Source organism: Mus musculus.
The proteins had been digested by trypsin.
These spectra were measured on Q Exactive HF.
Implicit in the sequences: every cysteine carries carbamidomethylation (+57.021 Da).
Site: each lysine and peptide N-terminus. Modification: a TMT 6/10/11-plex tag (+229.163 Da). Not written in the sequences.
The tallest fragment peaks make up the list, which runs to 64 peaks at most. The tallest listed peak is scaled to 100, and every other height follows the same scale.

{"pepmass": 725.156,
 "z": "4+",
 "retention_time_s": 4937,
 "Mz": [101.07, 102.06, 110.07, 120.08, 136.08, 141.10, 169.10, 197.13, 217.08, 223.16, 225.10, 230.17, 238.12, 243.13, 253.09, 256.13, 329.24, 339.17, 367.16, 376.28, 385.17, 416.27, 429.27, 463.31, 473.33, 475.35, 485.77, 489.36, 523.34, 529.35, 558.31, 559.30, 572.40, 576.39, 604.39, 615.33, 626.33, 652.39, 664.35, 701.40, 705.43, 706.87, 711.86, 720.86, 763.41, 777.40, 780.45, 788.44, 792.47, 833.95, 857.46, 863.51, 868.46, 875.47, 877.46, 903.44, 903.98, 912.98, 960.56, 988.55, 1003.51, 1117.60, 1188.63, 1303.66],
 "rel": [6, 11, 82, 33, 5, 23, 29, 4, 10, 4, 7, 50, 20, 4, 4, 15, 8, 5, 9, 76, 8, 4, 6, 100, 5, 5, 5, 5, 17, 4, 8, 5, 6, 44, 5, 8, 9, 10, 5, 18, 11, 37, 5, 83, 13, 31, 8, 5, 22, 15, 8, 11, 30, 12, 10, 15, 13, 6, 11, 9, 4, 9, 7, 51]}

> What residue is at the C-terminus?
K, that is, lysine.

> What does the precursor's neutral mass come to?
2896.595 Da, where the mass equals 4 times (m/z − 1.00728).

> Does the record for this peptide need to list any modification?
No, nothing to report.

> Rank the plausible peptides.
VSLGDSSLEADHIISAIPASELSK
Posterior probability: 99%

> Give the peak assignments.
m/z 463.31: y(2)
m/z 720.86: b(12) 2+
m/z 110.07: H immonium
m/z 376.28: y(1)
m/z 1303.66: b(11)
m/z 230.17: whole tag
m/z 576.39: y(3)
m/z 777.40: b(13) 2+
m/z 868.46: b(15)-H2O 2+
m/z 169.10: internal-PA
m/z 141.10: internal-PA-CO
m/z 792.47: y(5)
m/z 238.12: internal-PAS-H2O
m/z 701.40: b(5)
m/z 833.95: b(14) 2+
m/z 256.13: internal-PAS
m/z 903.98: b(16)-H2O 2+
m/z 875.47: b(7)
m/z 102.06: E immonium
m/z 705.43: y(4)
m/z 960.56: y(7)
m/z 863.51: y(6)
m/z 877.46: b(15) 2+
m/z 217.08: internal-SE
m/z 1117.60: b(9)
m/z 988.55: b(8)
m/z 329.24: b(1)
m/z 385.17: internal-PASE
m/z 857.46: b(7)-H2O
m/z 1188.63: b(10)
m/z 225.10: internal-DH-CO
m/z 912.98: b(16) 2+
m/z 711.86: b(12)-H2O 2+
m/z 788.44: b(6)
m/z 243.13: internal-LE
m/z 529.35: b(3)
m/z 253.09: internal-DH
m/z 416.27: b(2)
Apparently also in the isolation window: AGAEGSSNVFSM[+15.9949]FDQTQIQEFK [z=4] - b(3) 429.27, y(2) 523.34, b(4) 558.31, b(5) 615.33, y(3) 652.39, y(4) 780.45, b(8) 903.44